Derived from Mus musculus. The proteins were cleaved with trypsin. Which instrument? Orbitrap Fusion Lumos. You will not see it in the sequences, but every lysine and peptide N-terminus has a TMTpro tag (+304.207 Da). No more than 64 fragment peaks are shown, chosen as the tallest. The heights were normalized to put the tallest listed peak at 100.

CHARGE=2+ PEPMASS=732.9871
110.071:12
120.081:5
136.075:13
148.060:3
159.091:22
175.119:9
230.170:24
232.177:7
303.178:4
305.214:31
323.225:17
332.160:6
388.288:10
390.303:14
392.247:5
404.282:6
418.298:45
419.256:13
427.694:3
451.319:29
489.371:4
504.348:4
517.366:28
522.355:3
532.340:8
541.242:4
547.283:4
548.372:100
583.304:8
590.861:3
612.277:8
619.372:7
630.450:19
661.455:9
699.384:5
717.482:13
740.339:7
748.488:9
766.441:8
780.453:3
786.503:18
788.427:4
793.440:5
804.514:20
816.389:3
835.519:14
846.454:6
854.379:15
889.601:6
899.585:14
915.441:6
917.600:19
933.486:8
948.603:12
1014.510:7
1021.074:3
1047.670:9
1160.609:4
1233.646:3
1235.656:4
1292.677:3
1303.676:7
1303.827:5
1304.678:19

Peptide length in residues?
The peptide is 8 residues long.

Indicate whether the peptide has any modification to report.
No modifications to list.

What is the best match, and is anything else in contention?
{"LVLSSLPK": "99%"}

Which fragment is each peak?
451.32,y1
548.37,y2
661.46,y3
748.49,y4
835.52,y5
948.60,y6
1047.67,y7
418.30,b1
517.37,b2
630.45,b3
717.48,b4
804.51,b5
917.60,b6
786.50,b5-18
899.59,b6-18
390.30,a1
489.37,a2
889.60,a6
305.21,cleaved tag

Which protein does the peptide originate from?
Steroid hormone receptor ERR1 (Esrra, O08580), residues 69 to 76.